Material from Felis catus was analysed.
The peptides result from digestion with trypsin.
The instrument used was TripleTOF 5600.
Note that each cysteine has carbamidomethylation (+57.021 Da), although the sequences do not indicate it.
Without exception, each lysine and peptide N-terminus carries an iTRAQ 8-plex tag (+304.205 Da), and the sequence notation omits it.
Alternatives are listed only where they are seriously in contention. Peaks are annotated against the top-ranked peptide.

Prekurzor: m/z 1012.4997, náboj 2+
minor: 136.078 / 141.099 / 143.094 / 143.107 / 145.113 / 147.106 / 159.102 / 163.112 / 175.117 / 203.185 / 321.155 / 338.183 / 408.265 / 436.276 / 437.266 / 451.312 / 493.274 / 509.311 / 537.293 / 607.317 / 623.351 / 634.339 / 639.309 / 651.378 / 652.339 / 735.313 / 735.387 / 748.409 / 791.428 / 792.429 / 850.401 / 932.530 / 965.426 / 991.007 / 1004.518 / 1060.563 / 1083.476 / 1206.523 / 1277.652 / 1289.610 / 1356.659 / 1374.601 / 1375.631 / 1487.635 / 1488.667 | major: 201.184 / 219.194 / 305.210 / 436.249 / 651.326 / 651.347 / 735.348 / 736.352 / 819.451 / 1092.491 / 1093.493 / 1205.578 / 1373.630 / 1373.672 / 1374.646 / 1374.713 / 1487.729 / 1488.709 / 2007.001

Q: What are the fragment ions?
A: 175.117: y1 +R, 338.183: y2 +Y, 735.348: y5 +FSY, 1092.491: y8 +QND, 1205.578: y9 +I, 1373.630: y11 +PA, 436.249: b1 +M, 537.293: b2 +T, 651.347: b3 +N, 748.409: b4 +P, 932.530: b6 +AI, 1060.563: b7 +Q, 321.155: y2-NH3, 408.265: a1, 509.311: a2, 623.351: a3, 639.309: PAIQND internal, 136.078: imm Y

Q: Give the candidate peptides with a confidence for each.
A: MTNPAIQNDFSYYR
How sure: near certain

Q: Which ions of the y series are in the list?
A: y1, y2, y5, y8, y9 and y11.

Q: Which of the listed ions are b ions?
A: b1, b2, b3, b4, b6 and b7.